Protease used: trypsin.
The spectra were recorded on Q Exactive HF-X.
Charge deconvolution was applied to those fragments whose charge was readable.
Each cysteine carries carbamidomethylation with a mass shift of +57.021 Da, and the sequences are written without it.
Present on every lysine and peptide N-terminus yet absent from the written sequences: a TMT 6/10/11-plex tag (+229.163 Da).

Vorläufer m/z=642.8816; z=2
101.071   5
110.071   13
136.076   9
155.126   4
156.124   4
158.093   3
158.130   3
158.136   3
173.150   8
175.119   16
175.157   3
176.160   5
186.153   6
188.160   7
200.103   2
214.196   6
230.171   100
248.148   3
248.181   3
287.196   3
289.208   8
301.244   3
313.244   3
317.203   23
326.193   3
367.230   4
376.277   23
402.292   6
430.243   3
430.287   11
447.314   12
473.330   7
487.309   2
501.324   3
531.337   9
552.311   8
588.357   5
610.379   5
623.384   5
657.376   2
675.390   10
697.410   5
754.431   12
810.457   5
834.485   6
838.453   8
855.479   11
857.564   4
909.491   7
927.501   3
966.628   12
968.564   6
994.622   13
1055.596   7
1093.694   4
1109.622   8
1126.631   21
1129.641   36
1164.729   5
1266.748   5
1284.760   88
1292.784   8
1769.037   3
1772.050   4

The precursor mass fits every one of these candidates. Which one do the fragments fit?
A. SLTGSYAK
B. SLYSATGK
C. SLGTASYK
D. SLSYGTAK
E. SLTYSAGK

A (SLTGSYAK). The b and y ion matches total 14 for A, 6 for B, 9 for C, 8 for D and 8 for E.

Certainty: confident, 99%
Ion assignments: 136.076 (Imm-Y), 230.171 (intact tag), 289.208 (a1), 317.203 (b1), 376.277 (y1), 402.292 (a2), 430.287 (b2), 447.314 (y2), 531.337 (b3), 588.357 (b4), 610.379 (y3), 657.376 (b5-H2O), 675.390 (b5), 697.410 (y4), 754.431 (y5), 810.457 (a6), 838.453 (b6), 855.479 (y6), 909.491 (b7), 968.564 (y7), 1284.760 (p)